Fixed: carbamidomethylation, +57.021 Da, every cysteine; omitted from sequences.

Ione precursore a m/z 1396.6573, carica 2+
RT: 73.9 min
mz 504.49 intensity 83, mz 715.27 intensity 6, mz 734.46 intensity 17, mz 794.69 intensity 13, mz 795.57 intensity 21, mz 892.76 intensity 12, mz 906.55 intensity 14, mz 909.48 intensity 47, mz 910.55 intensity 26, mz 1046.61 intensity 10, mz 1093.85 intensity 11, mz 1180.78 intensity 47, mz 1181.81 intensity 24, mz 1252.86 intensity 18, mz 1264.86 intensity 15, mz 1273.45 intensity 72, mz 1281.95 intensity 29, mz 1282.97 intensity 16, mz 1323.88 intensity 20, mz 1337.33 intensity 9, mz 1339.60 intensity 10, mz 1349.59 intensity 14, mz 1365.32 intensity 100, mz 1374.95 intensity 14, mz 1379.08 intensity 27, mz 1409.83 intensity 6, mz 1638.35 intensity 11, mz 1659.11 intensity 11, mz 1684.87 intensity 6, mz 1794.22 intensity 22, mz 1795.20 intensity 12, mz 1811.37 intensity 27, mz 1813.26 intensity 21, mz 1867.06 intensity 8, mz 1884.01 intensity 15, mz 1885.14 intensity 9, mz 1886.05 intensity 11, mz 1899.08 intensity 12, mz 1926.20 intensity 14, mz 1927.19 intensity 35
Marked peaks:
504.49,y4
795.57,y7
892.76,y8-NH3
909.48,y8
910.55,y8+i
1180.78,y11
1181.81,y11+i
1264.86,y12-NH3
1281.95,y12
1282.97,y12+i
1409.83,y13
1867.06,b17-NH3
1884.01,b17
1885.14,b17+i
1926.20,y17
Potential peptides:
* M(+15.99)TPSGYTLDQCIQTGVDNPGHPFIK [90%]
Mods: oxidation on M1
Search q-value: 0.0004
Protein: Creatine kinase S-type, mitochondrial (Ckmt2, Q6P8J7)
Location: 80-104
Taxon: Mus musculus
Precursor neutral mass: 2791.300 Da

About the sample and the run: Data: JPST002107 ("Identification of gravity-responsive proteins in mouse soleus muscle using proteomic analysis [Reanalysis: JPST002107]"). The sample originates from Mus musculus. Recorded for this sample: strain: C57BL/6J; material: soleus muscle; treatment: spaceflight. The digestion used trypsin. The mass spectrometer was LTQ Orbitrap Elite. The fragment scans are low resolution (about ±0.5 m/z).